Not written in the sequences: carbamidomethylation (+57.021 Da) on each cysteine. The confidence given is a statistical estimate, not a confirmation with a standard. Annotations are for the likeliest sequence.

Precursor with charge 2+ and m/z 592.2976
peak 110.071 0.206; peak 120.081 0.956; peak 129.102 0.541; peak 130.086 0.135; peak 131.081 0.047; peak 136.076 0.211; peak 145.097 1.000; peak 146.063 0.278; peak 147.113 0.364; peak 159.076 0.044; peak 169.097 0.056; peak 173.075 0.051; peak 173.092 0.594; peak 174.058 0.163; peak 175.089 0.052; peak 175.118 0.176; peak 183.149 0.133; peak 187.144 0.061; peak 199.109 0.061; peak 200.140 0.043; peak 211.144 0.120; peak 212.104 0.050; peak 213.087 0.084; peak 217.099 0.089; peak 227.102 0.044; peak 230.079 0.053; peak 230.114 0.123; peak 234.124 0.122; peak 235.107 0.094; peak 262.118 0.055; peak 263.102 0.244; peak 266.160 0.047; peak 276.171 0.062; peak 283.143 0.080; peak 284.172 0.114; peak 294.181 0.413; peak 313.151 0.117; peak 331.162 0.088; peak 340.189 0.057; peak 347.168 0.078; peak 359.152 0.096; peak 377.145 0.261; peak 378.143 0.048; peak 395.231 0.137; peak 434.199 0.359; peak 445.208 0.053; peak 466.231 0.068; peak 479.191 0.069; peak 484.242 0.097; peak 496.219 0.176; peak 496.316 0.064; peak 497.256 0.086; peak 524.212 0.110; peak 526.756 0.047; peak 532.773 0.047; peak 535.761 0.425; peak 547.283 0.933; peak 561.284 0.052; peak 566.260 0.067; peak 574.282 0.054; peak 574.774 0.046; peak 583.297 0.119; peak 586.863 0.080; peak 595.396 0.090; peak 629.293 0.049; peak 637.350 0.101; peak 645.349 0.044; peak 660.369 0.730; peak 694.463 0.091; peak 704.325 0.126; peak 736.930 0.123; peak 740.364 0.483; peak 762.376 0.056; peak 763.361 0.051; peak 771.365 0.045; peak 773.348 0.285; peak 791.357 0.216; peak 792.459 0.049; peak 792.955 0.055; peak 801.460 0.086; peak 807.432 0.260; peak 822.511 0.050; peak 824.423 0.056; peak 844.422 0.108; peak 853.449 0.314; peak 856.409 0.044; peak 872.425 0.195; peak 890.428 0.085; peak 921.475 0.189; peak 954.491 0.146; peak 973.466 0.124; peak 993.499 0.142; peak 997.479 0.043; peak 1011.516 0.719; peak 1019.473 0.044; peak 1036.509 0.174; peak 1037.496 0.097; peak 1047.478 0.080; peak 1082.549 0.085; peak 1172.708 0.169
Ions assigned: 120.08 is imm. F | 547.28 is y5 | 660.37 is y6 | 434.20 is y4 | 377.15 is b3 | 807.43 is y7 | 263.10 is b2 | 921.48 is y8 | 496.22 is a4 | 175.12 is y1 | 1036.51 is y9 | 524.21 is b4 | 235.11 is a2 | 347.17 is y3 | 1019.47 is y9-NH3
Hits:
1. FDNFIISGDR [90%]
Chemical formula: C53H78N14O17; Calculated mass: 1182.5669 Da; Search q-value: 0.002; Protein match: Calnexin (Canx, P35564); Residues: 436-445; Organism: Mus musculus; Observed mass: 1182.581 Da; Stretches of unproven order: G8-D9

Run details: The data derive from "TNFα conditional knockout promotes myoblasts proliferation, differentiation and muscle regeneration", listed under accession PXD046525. The analysed material came from Mus musculus. Protein digestion was performed with trypsin. Instrument and fragmentation method: Orbitrap Exploris 480, HCD.